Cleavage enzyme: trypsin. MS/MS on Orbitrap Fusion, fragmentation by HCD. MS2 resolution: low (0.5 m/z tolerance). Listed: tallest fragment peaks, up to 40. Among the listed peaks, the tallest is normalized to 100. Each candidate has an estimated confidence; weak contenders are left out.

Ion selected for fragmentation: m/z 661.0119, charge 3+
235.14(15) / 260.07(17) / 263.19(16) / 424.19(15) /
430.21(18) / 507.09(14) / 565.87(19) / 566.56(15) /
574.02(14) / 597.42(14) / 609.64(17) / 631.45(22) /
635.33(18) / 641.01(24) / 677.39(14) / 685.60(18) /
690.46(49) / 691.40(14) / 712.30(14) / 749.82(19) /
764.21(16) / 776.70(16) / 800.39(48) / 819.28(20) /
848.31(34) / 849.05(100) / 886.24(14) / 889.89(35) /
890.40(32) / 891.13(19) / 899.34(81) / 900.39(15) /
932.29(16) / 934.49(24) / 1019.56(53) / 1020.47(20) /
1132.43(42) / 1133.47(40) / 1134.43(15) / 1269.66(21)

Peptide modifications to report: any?
Nope.

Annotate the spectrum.
424.19 -> y11(3+), 565.87 -> y15(3+), 566.56 -> y10(2+), 635.33 -> y11(2+), 712.30 -> b7, 749.82 -> y13(2+), 800.39 -> y14(2+), 819.28 -> y7, 848.31 -> y15(2+), 889.89 -> y16-H2O(2+), 899.34 -> y16(2+), 932.29 -> y8, 934.49 -> y17(2+), 1019.56 -> y9, 1020.47 -> y9+i, 1132.43 -> y10, 1269.66 -> y11

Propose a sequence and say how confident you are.
LATPTEVHLSLESEEAVR (0.99)

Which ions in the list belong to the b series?
b7.

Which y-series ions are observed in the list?
y7, y8, y9, y10, y11, y13, y14, y15, y16 and y17.

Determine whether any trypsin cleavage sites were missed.
Zero.